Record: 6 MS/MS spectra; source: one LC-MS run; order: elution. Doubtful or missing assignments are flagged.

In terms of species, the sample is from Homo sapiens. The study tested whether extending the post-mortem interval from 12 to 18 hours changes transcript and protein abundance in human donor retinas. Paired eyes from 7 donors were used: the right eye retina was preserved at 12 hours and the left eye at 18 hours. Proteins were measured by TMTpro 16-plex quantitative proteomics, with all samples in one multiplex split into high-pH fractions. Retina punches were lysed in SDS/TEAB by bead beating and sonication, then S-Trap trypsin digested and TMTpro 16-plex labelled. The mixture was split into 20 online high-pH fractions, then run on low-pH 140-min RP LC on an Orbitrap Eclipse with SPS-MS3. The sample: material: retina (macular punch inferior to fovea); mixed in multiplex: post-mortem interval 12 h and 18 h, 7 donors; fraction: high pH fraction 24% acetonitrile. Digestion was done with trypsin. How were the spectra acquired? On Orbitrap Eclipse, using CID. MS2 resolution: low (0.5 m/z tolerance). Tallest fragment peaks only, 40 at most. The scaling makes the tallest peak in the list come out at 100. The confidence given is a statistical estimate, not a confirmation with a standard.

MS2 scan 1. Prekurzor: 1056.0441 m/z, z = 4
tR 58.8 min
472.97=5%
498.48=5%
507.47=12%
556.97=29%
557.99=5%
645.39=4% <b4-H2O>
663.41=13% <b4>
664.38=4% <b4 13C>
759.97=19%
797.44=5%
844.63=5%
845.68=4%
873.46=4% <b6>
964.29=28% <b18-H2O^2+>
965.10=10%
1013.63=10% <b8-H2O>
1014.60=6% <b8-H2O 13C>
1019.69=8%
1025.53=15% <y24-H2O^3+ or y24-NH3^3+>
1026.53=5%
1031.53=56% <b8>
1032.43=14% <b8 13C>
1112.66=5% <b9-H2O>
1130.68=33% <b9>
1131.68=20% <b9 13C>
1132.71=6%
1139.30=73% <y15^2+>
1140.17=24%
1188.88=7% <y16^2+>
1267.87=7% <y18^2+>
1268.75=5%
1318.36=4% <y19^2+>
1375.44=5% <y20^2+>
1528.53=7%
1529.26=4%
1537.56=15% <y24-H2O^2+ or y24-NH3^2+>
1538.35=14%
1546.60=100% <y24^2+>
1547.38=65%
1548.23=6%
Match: [+304.2071]-TVGTPIASVPGSTNTGTVPGSEK[+304.2071]DSDSMETEEK[+304.2071] (90%)
Formula: C159[13C]21H297N39[15N]6O67S
Mass error: +0.2 ppm
Explained intensity: 63%
Cleavages seen: 9 of 32
Species: Homo sapiens
Residues the ladder does not order: T1-T4, P5-I6, A7-S8, P10-T13, G16-T17, P19-K33

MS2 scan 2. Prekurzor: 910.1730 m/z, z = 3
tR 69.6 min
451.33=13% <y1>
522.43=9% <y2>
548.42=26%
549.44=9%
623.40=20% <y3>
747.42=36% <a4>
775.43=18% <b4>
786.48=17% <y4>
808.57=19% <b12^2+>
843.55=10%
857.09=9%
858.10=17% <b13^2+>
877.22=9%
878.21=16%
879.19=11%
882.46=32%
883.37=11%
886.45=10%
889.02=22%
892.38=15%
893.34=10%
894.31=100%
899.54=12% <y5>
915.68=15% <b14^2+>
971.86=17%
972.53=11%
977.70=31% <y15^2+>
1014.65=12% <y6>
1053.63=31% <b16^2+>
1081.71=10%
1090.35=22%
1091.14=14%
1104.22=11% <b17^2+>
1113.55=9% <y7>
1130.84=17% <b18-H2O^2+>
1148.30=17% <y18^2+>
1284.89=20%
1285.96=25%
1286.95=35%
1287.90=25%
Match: [+304.2071]-EILDSRGNPTVEVDLYTAK[+304.2071] (99%)
Formula: C108[13C]14H200N26[15N]4O39
Mass error: +1.2 ppm
Explained intensity: 39%
Cleavages seen: 9 of 18
Species: Homo sapiens
Residues the ladder does not order: I2-D4, S5-E12

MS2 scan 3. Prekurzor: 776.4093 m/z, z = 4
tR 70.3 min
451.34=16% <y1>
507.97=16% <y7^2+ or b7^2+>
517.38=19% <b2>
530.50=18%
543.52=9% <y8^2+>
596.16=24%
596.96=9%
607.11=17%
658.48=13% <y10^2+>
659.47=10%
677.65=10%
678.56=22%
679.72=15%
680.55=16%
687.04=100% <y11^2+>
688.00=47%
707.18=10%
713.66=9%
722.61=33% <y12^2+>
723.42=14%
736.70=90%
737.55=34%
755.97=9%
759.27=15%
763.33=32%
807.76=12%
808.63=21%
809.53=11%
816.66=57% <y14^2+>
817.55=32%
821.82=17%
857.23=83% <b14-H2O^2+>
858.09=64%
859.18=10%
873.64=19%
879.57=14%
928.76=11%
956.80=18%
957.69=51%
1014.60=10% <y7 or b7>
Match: [+304.2071]-VIPATDLSEQISTAGTEASGTGNM[+15.9949]K[+304.2071] (90%)
Formula: C118[13C]14H222N30[15N]4O48S
Mass error: +1.1 ppm
Explained intensity: 34%
Cleavages seen: 7 of 24
Species: Homo sapiens
Residues the ladder does not order: V1-I2, P3-I11, S12-T13, T16-E17, A18-M24

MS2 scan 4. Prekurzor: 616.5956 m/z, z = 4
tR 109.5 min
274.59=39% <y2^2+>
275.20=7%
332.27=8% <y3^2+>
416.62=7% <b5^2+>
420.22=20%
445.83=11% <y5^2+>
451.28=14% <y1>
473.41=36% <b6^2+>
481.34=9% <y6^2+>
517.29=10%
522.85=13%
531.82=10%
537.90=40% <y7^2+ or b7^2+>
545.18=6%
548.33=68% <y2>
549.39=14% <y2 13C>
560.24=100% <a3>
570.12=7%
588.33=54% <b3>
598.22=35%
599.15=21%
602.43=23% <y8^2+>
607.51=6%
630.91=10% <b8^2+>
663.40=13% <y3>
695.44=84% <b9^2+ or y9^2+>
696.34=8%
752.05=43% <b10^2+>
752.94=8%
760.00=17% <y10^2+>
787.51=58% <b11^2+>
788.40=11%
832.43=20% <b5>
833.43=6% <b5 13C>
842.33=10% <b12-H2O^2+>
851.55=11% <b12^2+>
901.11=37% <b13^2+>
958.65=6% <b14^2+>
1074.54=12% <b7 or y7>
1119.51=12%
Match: [+304.2071]-ALVDELEWEIAQVDPK[+304.2071] (99%)
Formula: C100[13C]14H181N21[15N]4O34
Mass error: -0.8 ppm
Explained intensity: 81%
Cleavages seen: 10 of 15
Species: Homo sapiens
Residues the ladder does not order: A1-V3, D4-E5, E7-W8, E9-I10

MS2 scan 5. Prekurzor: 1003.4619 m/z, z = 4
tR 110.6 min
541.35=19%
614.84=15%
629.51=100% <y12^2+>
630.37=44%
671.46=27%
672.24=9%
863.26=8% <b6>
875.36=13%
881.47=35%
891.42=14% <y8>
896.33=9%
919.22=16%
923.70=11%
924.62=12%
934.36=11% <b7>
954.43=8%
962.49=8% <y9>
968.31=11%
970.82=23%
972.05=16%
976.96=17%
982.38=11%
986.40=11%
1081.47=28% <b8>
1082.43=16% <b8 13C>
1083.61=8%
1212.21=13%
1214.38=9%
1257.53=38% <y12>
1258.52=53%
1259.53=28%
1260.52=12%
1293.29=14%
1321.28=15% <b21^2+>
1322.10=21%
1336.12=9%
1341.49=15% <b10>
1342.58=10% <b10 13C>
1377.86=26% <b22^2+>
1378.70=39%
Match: [+304.2071]-AAGDDEAM[+15.9949]FIDENFC[+57.0215]TALEYGLPPTAGWGMGIDR (60%)

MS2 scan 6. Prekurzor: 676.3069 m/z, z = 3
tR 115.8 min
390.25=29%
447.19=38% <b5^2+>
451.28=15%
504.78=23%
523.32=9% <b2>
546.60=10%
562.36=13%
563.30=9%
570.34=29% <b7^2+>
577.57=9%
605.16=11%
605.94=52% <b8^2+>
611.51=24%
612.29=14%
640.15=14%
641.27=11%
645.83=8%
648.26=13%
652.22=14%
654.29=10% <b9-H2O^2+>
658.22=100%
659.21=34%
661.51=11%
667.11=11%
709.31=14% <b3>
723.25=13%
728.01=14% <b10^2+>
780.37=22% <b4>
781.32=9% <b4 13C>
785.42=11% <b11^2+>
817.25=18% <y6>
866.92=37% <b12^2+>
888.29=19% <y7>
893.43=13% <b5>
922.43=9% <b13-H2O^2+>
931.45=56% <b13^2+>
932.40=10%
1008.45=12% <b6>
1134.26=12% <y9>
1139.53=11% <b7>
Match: [+304.2071]-FAWAIDMADEDYEF (90%)
Formula: C88[13C]7H128N16[15N]2O29S
Mass error: -0.1 ppm
Explained intensity: 50%
Cleavages seen: 11 of 13
Species: Homo sapiens
Residues the ladder does not order: F1-A2, D9-E10